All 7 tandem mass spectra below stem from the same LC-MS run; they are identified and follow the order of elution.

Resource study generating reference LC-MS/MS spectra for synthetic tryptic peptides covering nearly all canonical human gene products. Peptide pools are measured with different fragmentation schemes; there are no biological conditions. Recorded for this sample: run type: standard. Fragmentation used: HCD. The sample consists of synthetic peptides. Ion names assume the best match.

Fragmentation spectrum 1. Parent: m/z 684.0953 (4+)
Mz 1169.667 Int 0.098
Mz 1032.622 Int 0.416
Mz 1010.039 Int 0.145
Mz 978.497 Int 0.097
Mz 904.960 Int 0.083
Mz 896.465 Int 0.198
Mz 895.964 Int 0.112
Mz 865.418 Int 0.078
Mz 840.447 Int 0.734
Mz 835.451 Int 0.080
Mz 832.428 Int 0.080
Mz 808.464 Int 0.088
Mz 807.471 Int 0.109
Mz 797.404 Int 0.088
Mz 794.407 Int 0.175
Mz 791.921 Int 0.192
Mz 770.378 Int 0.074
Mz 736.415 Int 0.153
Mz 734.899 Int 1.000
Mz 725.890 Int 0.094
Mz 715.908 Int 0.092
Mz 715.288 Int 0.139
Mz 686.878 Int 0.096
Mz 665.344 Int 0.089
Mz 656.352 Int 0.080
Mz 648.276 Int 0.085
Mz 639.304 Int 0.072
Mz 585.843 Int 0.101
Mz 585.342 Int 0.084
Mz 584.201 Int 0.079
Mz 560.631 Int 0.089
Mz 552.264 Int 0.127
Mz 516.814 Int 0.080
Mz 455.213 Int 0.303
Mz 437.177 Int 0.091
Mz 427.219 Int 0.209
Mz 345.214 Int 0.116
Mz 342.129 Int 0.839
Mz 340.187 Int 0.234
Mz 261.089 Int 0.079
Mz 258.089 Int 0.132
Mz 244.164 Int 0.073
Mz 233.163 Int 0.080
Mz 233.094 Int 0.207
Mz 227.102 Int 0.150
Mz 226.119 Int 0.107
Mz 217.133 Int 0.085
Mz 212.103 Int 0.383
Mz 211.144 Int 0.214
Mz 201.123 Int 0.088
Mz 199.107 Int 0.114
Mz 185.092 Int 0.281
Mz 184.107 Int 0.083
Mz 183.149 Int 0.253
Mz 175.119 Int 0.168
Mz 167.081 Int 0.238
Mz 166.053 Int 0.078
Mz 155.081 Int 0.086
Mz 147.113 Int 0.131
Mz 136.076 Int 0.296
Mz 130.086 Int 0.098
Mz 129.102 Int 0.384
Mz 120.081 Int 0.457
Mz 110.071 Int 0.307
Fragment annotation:
m/z 175.119: y1+ +R
m/z 807.471: y7+
m/z 1032.622: y9+ +PK
m/z 516.814: y9++
m/z 1169.667: y10+ +H
m/z 585.342: y10++
m/z 734.899: y13++ +PSD
m/z 791.921: y14++ +N
m/z 840.447: y15++ +P
m/z 560.631: y15+++
m/z 904.960: y16++ +E
m/z 1010.039: y18++ +PL
m/z 261.089: b2+ +EM
m/z 715.288: b6+
m/z 725.890: y13-H2O++
m/z 895.964: y16-H2O++
m/z 896.465: y16-NH3++
m/z 584.201: b5-H2O+
m/z 233.094: a2+
m/z 167.081: int. PS-H2O
m/z 183.149: int. IP-CO
m/z 184.107: int. PN-CO
m/z 185.092: int. PS
m/z 199.107: int. PE-CO
m/z 211.144: int. IP
m/z 212.103: int. PN
m/z 227.102: int. PE
m/z 340.187: int. PLE
m/z 342.129: int. PED
m/z 437.177: int. PSDH
m/z 455.213: int. PEDI
m/z 552.264: int. PEDIP
m/z 648.276: int. PNPSDH
m/z 110.071: imm(H)
m/z 120.081: imm(F)
m/z 585.843: y10++ iso1
Top hit: EMPEDIPLEPNPSDHPKASTIFLR (90%)
Modifications: none; Backbone bonds with an ion: 10 of 23

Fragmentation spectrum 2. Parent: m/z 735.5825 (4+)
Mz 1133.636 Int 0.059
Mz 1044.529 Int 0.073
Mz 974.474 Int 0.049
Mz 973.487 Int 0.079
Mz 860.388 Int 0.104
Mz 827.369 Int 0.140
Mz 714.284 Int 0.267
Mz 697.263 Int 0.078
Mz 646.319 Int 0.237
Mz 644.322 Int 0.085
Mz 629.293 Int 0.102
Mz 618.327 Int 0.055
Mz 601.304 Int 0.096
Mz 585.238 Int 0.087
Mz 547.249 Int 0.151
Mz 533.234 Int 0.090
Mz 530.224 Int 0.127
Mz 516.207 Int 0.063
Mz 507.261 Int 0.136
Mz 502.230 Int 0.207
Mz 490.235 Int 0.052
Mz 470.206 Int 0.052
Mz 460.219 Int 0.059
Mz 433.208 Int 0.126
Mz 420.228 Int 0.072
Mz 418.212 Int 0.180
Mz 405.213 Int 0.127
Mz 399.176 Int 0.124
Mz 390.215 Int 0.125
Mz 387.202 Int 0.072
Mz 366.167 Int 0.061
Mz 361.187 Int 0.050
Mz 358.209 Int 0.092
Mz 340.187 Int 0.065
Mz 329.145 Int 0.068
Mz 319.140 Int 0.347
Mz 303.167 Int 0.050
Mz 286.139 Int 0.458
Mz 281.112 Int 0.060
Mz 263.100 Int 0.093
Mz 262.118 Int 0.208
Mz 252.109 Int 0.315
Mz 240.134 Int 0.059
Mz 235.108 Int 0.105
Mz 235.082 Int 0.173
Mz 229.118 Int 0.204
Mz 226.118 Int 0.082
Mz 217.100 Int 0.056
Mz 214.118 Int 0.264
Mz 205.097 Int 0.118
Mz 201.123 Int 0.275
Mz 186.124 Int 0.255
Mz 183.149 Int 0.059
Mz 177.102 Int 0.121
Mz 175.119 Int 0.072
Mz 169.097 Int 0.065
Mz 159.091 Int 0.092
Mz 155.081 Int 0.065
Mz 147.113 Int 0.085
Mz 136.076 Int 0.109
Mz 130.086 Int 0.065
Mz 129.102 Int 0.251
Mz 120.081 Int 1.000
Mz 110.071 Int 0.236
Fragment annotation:
m/z 147.113: y1+ +K
m/z 420.228: y3+ +C[Carbamidomethyl]L
m/z 507.261: y4+ +S
m/z 644.322: y5+ +H
m/z 860.388: y7+ +SE
m/z 973.487: y8+ +L
m/z 1044.529: y9+ +A
m/z 252.109: b2+ +NH
m/z 399.176: b3+ +F
m/z 585.238: b5+ +GE
m/z 714.284: b6+ +E
m/z 827.369: b7+ +L
m/z 129.102: y1-H2O+
m/z 130.086: y1-NH3+
m/z 490.235: y4-NH3+
m/z 235.082: b2-NH3+
m/z 697.263: b6-NH3+
m/z 110.071: imm(H)
m/z 120.081: imm(F)
Top hit: NHFGEELFDFNQC[Carbamidomethyl]EKALSEHSC[Carbamidomethyl]LK (99%)
Modifications: carbamidomethylation on C13 and carbamidomethylation on C22; Backbone bonds with an ion: 12 of 23

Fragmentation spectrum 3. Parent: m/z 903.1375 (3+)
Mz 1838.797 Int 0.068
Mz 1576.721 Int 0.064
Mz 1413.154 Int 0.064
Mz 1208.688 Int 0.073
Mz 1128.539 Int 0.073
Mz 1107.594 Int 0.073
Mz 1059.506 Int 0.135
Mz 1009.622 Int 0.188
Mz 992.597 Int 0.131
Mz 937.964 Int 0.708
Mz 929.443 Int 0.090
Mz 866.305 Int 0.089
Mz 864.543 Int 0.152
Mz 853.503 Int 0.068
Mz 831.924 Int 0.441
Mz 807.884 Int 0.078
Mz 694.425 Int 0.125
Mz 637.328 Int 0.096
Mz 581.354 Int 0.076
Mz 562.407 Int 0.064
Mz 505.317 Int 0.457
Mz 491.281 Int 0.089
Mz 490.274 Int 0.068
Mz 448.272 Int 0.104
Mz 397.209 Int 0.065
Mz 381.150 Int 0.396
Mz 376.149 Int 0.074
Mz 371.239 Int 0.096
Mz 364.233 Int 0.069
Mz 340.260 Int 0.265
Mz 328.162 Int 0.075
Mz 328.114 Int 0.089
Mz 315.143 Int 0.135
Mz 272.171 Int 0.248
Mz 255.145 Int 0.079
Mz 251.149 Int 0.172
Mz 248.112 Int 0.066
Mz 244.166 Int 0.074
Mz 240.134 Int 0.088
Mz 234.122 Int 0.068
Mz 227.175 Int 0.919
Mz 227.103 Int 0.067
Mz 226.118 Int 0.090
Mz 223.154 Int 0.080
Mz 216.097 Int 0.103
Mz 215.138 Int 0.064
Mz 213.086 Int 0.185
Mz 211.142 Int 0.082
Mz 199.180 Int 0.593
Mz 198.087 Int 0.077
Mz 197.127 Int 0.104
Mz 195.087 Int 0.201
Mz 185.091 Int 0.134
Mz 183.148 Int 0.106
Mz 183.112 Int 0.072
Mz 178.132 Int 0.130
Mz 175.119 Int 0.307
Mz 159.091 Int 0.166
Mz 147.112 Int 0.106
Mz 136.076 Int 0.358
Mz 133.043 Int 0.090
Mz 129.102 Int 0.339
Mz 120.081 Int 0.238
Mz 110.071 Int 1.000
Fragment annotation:
m/z 175.119: y1+ +R
m/z 272.171: y2+ +P
m/z 371.239: y3+ +V
m/z 1009.622: y9+
m/z 505.317: y9++
m/z 831.924: y14++
m/z 937.964: y16++ +PD
m/z 1059.506: y19++ +GAD
m/z 227.175: b2+ +LL
m/z 340.260: b3+ +L
m/z 255.145: y2-NH3+
m/z 581.354: y5-NH3+
m/z 864.543: y8-NH3+
m/z 992.597: y9-NH3+
m/z 1208.688: y11-NH3+
m/z 929.443: y16-NH3++
m/z 199.180: a2+
m/z 185.091: int. DP-CO
m/z 195.087: int. HG
m/z 197.127: int. VP
m/z 213.086: int. DP
m/z 223.154: int. LH-CO
m/z 251.149: int. LH
m/z 328.114: int. DPD
m/z 364.233: int. LLH
m/z 376.149: int. PDY
m/z 381.150: int. HGAD
m/z 110.071: imm(H)
m/z 133.043: imm(C(cam))
m/z 136.076: imm(Y)
Top hit: LLLLHGADPDYNC[Carbamidomethyl]TDQGLLARVPR (90%)
Modifications: carbamidomethylation on C13; Backbone bonds with an ion: 9 of 23

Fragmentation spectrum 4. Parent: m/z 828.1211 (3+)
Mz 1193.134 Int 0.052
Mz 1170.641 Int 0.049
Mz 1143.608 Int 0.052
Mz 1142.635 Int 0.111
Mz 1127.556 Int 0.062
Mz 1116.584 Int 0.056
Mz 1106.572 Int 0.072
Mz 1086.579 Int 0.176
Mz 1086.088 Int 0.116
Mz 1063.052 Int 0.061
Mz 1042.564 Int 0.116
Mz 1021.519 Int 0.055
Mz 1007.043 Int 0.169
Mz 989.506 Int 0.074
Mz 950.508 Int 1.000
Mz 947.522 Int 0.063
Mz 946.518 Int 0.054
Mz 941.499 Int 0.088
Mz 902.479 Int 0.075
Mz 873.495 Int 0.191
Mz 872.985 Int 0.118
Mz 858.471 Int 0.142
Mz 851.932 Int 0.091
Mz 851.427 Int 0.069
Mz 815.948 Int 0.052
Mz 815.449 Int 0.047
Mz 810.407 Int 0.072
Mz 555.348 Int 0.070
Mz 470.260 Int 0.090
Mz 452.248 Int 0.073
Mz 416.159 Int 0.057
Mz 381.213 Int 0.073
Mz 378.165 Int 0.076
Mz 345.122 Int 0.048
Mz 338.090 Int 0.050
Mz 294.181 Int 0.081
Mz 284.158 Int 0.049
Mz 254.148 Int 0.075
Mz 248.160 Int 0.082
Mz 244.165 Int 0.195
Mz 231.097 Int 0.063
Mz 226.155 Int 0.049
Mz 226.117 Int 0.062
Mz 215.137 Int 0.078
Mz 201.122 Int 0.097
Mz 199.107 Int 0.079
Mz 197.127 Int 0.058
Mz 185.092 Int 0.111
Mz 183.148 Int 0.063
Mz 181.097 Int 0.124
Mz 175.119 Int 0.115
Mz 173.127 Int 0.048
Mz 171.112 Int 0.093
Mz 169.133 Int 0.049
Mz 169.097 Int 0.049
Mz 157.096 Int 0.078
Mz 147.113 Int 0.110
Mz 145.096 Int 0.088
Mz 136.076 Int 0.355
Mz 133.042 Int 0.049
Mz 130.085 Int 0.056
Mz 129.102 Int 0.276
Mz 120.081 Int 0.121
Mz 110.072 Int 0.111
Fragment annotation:
m/z 175.119: y1+ +R
m/z 858.471: y16++
m/z 950.508: y18++ +PS
m/z 1007.043: y19++ +L
m/z 1042.564: y20++ +A
m/z 1086.088: y21++ +S
m/z 1142.635: y22++ +L
m/z 1193.134: y23++ +T
m/z 199.107: b2+ +PT
m/z 470.260: b5+ +LSA
m/z 941.499: y18-H2O++
m/z 181.097: b2-H2O+
m/z 294.181: b3-H2O+
m/z 381.213: b4-H2O+
m/z 452.248: b5-H2O+
m/z 171.112: a2+
m/z 284.158: int. SPV
m/z 133.042: imm(C(cam))
Top hit: PTLSALPSPVVTSGVNVTLRC[Carbamidomethyl]ASR (90%)
Modifications: carbamidomethylation on C21; Backbone bonds with an ion: 8 of 23

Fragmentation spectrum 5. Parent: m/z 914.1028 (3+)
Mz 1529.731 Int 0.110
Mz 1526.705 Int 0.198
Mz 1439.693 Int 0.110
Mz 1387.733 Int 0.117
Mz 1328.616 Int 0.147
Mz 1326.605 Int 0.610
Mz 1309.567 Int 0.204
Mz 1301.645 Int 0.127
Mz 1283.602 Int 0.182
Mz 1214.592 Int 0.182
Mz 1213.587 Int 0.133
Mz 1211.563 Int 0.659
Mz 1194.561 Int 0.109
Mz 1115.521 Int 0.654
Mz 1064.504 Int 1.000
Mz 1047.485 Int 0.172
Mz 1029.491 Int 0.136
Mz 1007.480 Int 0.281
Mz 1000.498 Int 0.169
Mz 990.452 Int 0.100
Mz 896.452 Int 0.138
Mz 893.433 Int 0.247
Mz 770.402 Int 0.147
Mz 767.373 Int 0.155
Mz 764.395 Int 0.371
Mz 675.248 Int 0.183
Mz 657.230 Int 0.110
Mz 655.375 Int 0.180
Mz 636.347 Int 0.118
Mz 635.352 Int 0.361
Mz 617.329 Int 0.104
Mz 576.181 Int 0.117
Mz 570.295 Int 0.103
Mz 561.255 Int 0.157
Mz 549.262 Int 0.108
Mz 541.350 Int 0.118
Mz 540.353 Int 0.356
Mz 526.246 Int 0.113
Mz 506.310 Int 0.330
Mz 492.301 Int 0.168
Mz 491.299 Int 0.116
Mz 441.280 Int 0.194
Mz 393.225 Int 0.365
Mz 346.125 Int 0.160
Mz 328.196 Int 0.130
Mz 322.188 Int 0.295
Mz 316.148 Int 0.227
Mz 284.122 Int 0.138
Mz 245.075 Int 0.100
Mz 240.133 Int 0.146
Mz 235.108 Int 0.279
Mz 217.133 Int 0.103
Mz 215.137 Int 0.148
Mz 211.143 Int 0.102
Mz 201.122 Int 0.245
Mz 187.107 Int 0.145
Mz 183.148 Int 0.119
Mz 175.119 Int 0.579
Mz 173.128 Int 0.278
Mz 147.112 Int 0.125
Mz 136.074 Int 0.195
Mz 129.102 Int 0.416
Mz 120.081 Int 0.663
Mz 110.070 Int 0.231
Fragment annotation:
m/z 175.119: y1+ +R
m/z 322.188: y2+ +F
m/z 393.225: y3+ +A
m/z 506.310: y4+ +L
m/z 635.352: y5+ +E
m/z 764.395: y6+ +E
m/z 893.433: y7+ +E
m/z 1007.480: y8+ +N
m/z 1064.504: y9+ +G
m/z 1211.563: y10+ +F
m/z 1326.605: y11+ +D
m/z 1439.693: y12+ +L
m/z 1526.705: y13+ +S
m/z 328.196: b3+ +KQA
m/z 441.280: b4+ +L
m/z 540.353: b5+ +V
m/z 655.375: b6+ +D
m/z 770.402: b7+ +D
m/z 1000.498: b9+ +TE
m/z 1115.521: b10+ +D
m/z 1214.592: b11+ +V
m/z 1301.645: b12+ +S
m/z 1529.731: b14+ +LD
m/z 1283.602: b23++
m/z 617.329: y5-H2O+
m/z 990.452: y8-NH3+
m/z 1047.485: y9-NH3+
m/z 1194.561: y10-NH3+
m/z 1309.567: y11-NH3+
m/z 240.133: b2-NH3+
m/z 120.081: b2-H2O++
m/z 549.262: b10-H2O++
m/z 173.128: int. SL-CO
m/z 187.107: int. VS
m/z 201.122: int. SL
m/z 316.148: int. SLD
m/z 346.125: int. DTE
Top hit: KQALVDDTEDVSLDFGNEEELAFR (99%)
Modifications: none; Backbone bonds with an ion: 20 of 23

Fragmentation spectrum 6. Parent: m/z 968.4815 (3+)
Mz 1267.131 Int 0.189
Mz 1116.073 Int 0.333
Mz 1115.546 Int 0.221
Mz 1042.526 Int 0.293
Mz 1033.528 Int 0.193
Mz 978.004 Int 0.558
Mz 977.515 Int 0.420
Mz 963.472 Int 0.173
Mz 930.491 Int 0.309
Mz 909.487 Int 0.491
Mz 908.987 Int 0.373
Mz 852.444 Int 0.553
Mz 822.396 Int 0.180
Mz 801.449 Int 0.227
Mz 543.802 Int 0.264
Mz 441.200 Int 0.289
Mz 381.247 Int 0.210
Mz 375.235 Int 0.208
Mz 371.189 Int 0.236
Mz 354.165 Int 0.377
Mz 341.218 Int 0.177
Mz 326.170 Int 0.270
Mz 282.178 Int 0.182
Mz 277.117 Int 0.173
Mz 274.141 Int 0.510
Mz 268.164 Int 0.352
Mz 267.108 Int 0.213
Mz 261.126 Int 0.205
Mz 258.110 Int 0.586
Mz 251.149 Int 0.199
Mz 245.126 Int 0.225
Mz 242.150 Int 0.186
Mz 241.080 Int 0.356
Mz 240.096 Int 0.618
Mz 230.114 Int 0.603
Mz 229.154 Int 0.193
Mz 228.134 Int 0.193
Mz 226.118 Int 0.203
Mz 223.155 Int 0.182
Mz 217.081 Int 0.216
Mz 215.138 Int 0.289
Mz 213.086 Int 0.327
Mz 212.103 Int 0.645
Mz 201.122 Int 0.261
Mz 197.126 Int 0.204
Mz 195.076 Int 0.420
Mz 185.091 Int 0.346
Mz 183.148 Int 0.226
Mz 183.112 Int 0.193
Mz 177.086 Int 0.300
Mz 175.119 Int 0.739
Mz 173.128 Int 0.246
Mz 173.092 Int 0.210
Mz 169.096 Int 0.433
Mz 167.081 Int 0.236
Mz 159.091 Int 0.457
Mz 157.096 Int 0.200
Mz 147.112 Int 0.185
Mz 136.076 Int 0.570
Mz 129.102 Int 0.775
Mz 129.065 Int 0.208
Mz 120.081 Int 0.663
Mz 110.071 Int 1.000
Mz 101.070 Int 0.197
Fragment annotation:
m/z 175.119: y1+ +R
m/z 375.235: y3+ +LS
m/z 801.449: y7+
m/z 930.491: y8+ +E
m/z 543.802: y9++ +R
m/z 852.444: y14++
m/z 908.987: y15++ +L
m/z 977.515: y16++ +H
m/z 1267.131: y21++
m/z 258.110: b2+ +QE
m/z 371.189: b3+ +L
m/z 245.126: y2-NH3+
m/z 1033.528: y17-NH3++
m/z 240.096: b2-H2O+
m/z 241.080: b2-NH3+
m/z 354.165: b3-NH3+
m/z 441.200: b4-NH3+
m/z 101.070: a1+
m/z 230.114: a2+
m/z 173.128: int. LS-CO
m/z 183.112: int. LS-H2O
m/z 201.122: int. LS
m/z 217.081: int. SE
m/z 223.155: int. HL-CO
m/z 228.134: int. LN
m/z 251.149: int. HL
m/z 267.108: int. EH
m/z 277.117: int. EF
m/z 110.071: imm(H)
m/z 120.081: imm(F)
m/z 909.487: y15++ iso1
Top hit: QELSSEFEHLNQFLDREQQAVLSR (90%)
Modifications: none; Backbone bonds with an ion: 10 of 23

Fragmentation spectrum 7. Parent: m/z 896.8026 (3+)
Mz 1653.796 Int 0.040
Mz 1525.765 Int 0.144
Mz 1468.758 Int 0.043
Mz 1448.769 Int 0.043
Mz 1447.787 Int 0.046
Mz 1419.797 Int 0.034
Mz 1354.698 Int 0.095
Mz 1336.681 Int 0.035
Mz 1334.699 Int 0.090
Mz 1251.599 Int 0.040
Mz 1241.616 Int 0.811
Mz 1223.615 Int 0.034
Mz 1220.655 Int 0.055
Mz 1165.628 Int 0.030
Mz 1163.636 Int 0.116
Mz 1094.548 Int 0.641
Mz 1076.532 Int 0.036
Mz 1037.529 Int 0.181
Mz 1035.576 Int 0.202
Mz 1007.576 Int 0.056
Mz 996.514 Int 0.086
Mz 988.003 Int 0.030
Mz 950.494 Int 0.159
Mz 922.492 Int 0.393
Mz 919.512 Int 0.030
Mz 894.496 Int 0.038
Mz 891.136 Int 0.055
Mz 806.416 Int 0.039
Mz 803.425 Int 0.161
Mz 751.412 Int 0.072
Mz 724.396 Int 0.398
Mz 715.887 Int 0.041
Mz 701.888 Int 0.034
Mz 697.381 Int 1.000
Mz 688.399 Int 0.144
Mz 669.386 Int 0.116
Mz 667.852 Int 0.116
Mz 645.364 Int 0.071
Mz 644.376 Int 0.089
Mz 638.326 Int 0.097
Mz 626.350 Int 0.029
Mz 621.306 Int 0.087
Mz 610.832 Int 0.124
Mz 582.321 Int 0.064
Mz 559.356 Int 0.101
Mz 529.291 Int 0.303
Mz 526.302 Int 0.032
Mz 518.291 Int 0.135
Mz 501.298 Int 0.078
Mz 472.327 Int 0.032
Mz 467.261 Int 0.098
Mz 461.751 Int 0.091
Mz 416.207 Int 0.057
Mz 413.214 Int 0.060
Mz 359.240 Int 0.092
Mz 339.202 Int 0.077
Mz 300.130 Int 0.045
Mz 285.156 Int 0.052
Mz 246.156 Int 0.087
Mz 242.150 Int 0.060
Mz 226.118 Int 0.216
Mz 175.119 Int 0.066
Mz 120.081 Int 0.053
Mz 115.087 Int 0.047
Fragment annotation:
m/z 175.119: y1+ +R
m/z 246.156: y2+ +A
m/z 359.240: y3+ +L
m/z 472.327: y4+ +L
m/z 559.356: y5+ +S
m/z 688.399: y6+ +E
m/z 803.425: y7+ +D
m/z 950.494: y8+ +F
m/z 1037.529: y9+ +S
m/z 1094.548: y10+ +G
m/z 1241.616: y11+ +F
m/z 621.306: y11++
m/z 1354.698: y12+ +I
m/z 1525.765: y14+ +GN
m/z 996.514: y18++
m/z 416.207: b3+ +RVC[Carbamidomethyl]
m/z 529.291: b4+ +L
m/z 626.350: b5+ +P
m/z 697.381: b6+ +A
m/z 922.492: b8+ +PQ
m/z 461.751: b8++
m/z 1035.576: b9+ +L
m/z 518.291: b9++
m/z 1163.636: b10+ +Q
m/z 582.321: b10++
m/z 1220.655: b11+ +G
m/z 610.832: b11++
m/z 1334.699: b12+ +N
m/z 667.852: b12++
m/z 1447.787: b13+ +I
m/z 724.396: b13++
m/z 1076.532: y10-H2O+
m/z 1223.615: y11-H2O+
m/z 1336.681: y12-H2O+
m/z 988.003: y18-NH3++
m/z 120.081: b2-NH3++
m/z 715.887: b13-NH3++
m/z 501.298: a4+
m/z 669.386: a6+
m/z 894.496: a8+
m/z 1007.576: a9+
m/z 1419.797: a13+
m/z 226.118: int. PQ
m/z 242.150: int. QL
m/z 285.156: int. GNI
m/z 300.130: int. QGN
m/z 339.202: int. PQL
m/z 413.214: int. LQGN
m/z 467.261: int. PQLQ
m/z 638.326: int. PQLQGN
Top hit: RVC[Carbamidomethyl]LPAPQLQGNIFGSFDESLLAR (99%)
Modifications: carbamidomethylation on C3; Backbone bonds with an ion: 20 of 23